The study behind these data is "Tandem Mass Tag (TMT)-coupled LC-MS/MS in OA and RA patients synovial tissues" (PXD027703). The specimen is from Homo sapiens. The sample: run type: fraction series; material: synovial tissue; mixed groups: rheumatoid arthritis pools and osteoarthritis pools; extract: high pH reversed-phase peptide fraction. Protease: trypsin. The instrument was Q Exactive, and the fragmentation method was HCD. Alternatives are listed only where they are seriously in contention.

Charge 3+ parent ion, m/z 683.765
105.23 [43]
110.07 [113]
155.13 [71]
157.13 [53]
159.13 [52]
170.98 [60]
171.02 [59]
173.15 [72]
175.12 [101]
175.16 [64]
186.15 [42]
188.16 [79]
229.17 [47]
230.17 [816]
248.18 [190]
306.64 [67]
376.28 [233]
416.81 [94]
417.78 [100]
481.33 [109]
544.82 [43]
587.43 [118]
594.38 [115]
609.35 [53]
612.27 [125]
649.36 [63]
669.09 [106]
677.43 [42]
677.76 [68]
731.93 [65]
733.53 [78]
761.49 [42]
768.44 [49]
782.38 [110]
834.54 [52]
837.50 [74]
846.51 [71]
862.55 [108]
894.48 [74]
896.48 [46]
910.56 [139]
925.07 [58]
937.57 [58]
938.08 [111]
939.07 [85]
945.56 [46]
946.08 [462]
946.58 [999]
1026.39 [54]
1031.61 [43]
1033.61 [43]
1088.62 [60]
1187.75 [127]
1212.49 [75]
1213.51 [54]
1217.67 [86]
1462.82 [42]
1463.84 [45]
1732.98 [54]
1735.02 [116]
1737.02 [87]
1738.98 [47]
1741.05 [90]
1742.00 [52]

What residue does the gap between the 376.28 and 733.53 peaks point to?
gap=357.25; residue=lysine (K) with a TMT 6/10/11-plex tag; residue mass=357.26

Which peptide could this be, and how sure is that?
[TMT6plex]-K[TMT6plex]SSTPEEVK[TMT6plex]K[TMT6plex]
Conf.: 99%

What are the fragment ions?
230.17 [cleaved tag], 376.28 [y(1)], 416.81 [y(3) 2+], 481.33 [y(4) 2+], 544.82 [b(6) 2+], 587.43 [b(1)], 594.38 [y(6) 2+], 609.35 [b(7) 2+], 677.76 [precursor-H2O 3+], 731.93 [y(9) 2+], 733.53 [y(2)], 761.49 [b(3)], 834.54 [a(4)], 837.50 [b(9) 2+], 862.55 [b(4)], 1088.62 [b(6)], 1187.75 [y(6)], 1217.67 [b(7)]

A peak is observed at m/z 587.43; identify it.
For m/z 587.43, the assignment is b(1): the first residue (K), charge 1+.

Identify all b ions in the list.
b1, b3, b4, b6, b7 and b9.